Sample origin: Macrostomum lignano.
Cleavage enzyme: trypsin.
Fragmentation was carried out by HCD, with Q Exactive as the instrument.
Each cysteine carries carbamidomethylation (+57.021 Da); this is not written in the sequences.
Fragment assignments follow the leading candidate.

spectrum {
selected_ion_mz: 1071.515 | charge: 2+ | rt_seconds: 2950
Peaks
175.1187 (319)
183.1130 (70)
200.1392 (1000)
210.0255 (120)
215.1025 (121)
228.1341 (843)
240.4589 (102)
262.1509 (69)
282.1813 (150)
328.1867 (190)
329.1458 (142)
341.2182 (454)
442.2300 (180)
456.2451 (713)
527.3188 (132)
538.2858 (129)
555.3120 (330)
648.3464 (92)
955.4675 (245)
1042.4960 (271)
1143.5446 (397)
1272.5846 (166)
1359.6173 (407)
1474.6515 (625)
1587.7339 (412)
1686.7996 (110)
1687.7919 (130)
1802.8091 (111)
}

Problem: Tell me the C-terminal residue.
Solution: The residue is arginine (R).

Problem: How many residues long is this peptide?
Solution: A total of 19 residues.

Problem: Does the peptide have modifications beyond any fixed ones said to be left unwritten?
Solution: None.

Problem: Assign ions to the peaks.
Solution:
- y1, 175.1187
- y5, 648.3464
- y8, 955.4675
- y9, 1042.4960
- y10, 1143.5446
- y11, 1272.5846
- y12, 1359.6173
- y13, 1474.6515
- y14, 1587.7339
- y15, 1686.7996
- b2, 228.1341
- b3, 341.2182
- b4, 456.2451
- b5, 555.3120
- b5-NH3, 538.2858
- a2, 200.1392
- a5, 527.3188
- int. DV, 215.1025
- int. LDV, 328.1867
- y15 isotope, 1687.7919

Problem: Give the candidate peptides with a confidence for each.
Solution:
  NLLDVIDSETSGSYCSLLR 90%